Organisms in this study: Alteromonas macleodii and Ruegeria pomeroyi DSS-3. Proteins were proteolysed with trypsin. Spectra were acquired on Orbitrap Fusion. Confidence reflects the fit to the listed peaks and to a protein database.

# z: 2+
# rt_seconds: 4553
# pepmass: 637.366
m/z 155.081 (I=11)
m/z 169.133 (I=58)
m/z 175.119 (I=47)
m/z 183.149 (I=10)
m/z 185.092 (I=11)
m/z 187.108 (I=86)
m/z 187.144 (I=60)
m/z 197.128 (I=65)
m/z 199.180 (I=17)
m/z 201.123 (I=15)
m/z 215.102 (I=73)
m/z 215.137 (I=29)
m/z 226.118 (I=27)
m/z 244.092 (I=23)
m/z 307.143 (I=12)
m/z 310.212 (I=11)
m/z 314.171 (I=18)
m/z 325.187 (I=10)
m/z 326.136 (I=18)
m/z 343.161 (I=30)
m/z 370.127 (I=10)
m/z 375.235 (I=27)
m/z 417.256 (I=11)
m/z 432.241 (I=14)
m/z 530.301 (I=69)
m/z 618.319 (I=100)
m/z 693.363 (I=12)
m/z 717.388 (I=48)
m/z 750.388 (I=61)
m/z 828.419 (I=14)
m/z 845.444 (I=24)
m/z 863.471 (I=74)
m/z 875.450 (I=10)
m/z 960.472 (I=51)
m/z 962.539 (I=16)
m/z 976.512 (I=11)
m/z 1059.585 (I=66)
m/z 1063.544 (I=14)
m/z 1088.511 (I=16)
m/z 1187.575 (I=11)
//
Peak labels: 175.119 (y1 +R), 417.256 (y4 +GGK), 693.363 (y6 +FE), 750.388 (y7 +G), 863.471 (y8 +I), 432.241 (y8(2+)), 962.539 (y9 +V), 1059.585 (y10 +P), 530.301 (y10(2+)), 215.137 (b2 +TI), 197.128 (b2-H2O), 187.144 (a2), 244.092 (internal EGG), 310.212 (internal IPV)
Call: TIPVIGFEGGKR, probability 0.99
Formula: C58H96N16O16 | Calculated mass: 1272.7190 Da | Share of listed intensity explained: 43% | Backbone bonds with an ion: 7 of 11 | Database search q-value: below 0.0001 | Source protein: Branched-chain amino acid ABC transporter, periplasmic branched-chain amino acid binding protein (SPO1830, Q5LSD8) | Location: 357-368 | Organism: Ruegeria pomeroyi | Residues the ladder does not order: T1-I2, F7-E8, G9-K11
Looks chimeric with: DVVDQVGADVTR [z=2] - 215.102 (b2), 314.171 (b3), 375.235 (y3), 618.319 (y6), 717.388 (y7), 845.444 (y8), 960.472 (y9)